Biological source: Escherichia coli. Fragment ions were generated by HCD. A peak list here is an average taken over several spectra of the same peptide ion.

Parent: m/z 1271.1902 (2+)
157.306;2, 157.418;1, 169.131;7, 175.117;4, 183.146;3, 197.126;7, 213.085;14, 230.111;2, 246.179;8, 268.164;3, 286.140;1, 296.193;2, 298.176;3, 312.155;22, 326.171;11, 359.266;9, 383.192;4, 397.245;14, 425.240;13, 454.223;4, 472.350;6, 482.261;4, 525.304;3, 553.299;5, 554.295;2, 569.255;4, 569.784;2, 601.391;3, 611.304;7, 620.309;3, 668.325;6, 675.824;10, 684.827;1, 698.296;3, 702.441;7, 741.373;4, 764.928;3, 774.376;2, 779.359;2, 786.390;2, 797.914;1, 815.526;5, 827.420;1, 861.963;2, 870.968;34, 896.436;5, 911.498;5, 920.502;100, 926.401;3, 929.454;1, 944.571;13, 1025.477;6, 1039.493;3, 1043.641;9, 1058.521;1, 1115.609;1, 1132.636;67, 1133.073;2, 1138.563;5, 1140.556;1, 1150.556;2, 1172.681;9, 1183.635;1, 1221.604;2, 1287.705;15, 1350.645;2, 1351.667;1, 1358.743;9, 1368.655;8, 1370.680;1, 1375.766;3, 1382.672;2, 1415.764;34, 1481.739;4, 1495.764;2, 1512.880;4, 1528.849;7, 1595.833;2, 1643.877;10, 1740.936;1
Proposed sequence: M(+15.99)AIEIKVPDIGADEVEITEILVK (confidence 99%)
Mods: oxidation on M1 | Calculated monoisotopic mass: 2540.3659 Da | Explained intensity: 46% | Protein: Dihydrolipoyllysine-residue acetyltransferase component of pyruvate dehydrogenase complex (aceF, P06959) | Protein's organism: Escherichia coli | Order not fixed by the main ion series: M1-V7, V22-K23
Peak assignments: y16++ at 870.968 | y13+ at 1415.764 | internal-VPD at 312.155 | y11+ at 1287.705 | internal-PD at 213.085 | internal-VPDI at 425.240 | y8+ at 944.571 | internal-PDI at 326.171 | y15+ at 1643.877 | y10+ at 1172.681 | y3+ at 359.266 | y9+ at 1043.641 | y12+ at 1358.743 | y2+ at 246.179 | y6+ at 702.441 | y14+ at 1528.849 | internal-VP-CO at 169.131 | internal-VP at 197.126 | y4+ at 472.350 | y7+ at 815.526 | internal-PDIGA at 454.223 | internal-PDIGAD at 569.255 | internal-PDIG at 383.192 | y14++ at 764.928 | y5+ at 601.391 | b3-CH4SO+ at 268.164 | y16-H2O++ at 861.963 | internal-DIG at 286.140 | b11+ at 1183.635 | y16+ at 1740.936